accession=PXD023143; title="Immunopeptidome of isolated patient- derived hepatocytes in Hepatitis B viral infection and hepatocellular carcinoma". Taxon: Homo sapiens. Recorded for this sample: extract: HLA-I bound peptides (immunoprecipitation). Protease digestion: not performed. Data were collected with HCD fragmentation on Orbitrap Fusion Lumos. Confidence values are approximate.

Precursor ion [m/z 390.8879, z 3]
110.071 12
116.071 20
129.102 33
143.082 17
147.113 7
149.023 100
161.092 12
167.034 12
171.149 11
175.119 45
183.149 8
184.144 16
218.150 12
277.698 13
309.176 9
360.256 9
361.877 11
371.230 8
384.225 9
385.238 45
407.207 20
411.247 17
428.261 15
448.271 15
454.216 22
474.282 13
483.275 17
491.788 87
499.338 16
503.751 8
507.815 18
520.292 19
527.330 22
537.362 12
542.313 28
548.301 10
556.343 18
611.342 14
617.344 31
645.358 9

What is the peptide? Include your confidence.
STSKRHWLR (99%)

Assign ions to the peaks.
110.07 -> imm H, 161.09 -> a2, 175.12 -> y1, 361.88 -> y8+++, 384.23 -> y5++, 448.27 -> y6++, 474.28 -> y3, 483.28 -> y7-NH3++, 491.79 -> y7++, 542.31 -> y8++, 611.34 -> y4